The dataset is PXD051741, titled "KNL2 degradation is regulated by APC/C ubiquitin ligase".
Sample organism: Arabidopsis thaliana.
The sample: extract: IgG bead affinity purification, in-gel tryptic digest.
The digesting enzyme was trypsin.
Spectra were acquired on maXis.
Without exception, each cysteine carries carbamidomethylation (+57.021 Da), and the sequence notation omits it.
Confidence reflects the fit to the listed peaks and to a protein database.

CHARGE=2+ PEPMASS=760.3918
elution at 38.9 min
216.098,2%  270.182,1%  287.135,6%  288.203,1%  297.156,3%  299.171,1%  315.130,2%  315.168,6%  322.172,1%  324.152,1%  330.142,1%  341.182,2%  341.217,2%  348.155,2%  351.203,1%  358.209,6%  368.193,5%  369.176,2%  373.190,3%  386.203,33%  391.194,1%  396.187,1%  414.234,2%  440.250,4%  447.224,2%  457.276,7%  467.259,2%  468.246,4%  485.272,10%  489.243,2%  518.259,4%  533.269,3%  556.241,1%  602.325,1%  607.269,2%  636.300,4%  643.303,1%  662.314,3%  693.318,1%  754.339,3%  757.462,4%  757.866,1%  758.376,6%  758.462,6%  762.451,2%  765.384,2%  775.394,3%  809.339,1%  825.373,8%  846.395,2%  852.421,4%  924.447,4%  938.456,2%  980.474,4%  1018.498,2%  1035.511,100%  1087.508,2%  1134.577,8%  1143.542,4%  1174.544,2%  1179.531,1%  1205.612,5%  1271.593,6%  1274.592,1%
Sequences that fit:
1. VSQAVPYLESAAER (very high)
Elemental formula: C66H106N18O23; Calculated monoisotopic mass: 1518.7678 Da; Error: +0.8 ppm; Share of listed intensity explained: 69%; Backbone bonds with an ion: 7 of 13; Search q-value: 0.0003; Neutral mass: 1518.769 Da; Residues the ladder does not order: V1-Q3, S10-R14
Identified fragments: int SQ = 216.098; y2-NH3 = 287.135; b3-H2O = 297.156; int QAV = 299.171; b3 = 315.168; a4 = 358.209; b4-H2O = 368.193; b4-NH3 = 369.176; b4 = 386.203; a5 = 457.276; b5-H2O = 467.259; b5-NH3 = 468.246; b5 = 485.272; y9++ = 518.259; y5 = 533.269; y6 = 662.314; y7-NH3 = 758.376; y7 = 775.394; y8 = 938.456; y9 = 1035.511; y10 = 1134.577; y11 = 1205.612